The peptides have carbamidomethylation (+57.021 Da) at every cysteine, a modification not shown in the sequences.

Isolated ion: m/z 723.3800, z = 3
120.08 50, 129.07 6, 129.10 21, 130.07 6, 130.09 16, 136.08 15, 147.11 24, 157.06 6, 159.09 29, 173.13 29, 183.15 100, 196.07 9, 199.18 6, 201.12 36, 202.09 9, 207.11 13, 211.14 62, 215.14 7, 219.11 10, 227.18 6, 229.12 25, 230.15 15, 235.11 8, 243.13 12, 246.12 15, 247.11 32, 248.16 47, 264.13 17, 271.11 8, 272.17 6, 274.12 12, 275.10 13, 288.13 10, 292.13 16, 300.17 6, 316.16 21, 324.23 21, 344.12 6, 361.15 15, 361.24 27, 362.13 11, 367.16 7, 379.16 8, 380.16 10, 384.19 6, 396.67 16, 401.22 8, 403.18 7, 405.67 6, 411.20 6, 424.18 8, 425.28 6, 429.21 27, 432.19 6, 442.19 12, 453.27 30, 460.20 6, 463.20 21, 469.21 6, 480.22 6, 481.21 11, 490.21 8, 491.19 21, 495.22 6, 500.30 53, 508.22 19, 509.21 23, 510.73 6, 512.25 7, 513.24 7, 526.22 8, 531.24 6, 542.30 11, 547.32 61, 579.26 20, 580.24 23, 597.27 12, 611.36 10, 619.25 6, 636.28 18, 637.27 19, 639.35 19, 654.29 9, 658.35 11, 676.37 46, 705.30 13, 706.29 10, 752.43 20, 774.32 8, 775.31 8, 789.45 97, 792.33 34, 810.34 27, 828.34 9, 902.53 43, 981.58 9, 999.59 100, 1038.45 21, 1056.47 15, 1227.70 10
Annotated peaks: 999.59 y8, 183.15 internal LP-CO, 789.45 y6, 211.14 internal LP, 547.32 y4, 500.30 y8^2, 120.08 imm F, 248.16 y2, 676.37 y5, 902.53 y7, 201.12 internal SI, 453.27 internal PLLE, 173.13 internal SI-CO, 159.09 imm W, 810.34 b8-H2O, 429.21 internal LEW, 361.24 y3, 229.12 internal ID, 147.11 y1, 509.21 b4-NH3, 580.24 b5-NH3, 324.23 internal LPL, 129.10 y1-H2O, 1038.45 b10-H2O, 579.26 b5-H2O, 752.43 internal PLLEWL, 639.35 internal PLLEW, 508.22 b4-H2O, 637.27 b6-NH3, 636.28 b6-H2O, 264.13 a2, 130.09 y1-NH3, 292.13 b2, 1056.47 b10, 361.15 b3-H2O, 230.15 y2-H2O, 136.08 imm Y, 207.11 internal SF-CO, 275.10 b2-NH3, 597.27 b5, 243.13 internal LE, 274.12 b2-H2O, 542.30 internal LLEW, 658.35 y5-H2O, 362.13 b3-NH3, 1227.70 y10, 219.11 internal FA, 981.58 y8-H2O, 654.29 b6, 828.34 b8, 379.16 b3, 401.22 internal WLT, 235.11 internal SF, 215.14 internal LT, 403.18 internal SSID, 411.20 internal LEW-H2O, 272.17 internal WL-CO, 199.18 internal LL-CO, 469.21 internal YSFA, 300.17 internal WL, 227.18 internal LL, 129.07 internal AG
Best hit: QYSFAGSSIDLPLLEWLTK - 99%
Monoisotopic mass: 2167.1201 Da
Precursor error: -0.9 ppm
Explained intensity: 79%
Bond coverage: 15 of 18
Species: Homo sapiens
Measured neutral mass: 2167.118 Da

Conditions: The sample was obtained from Homo sapiens. Fragment ions were generated by HCD.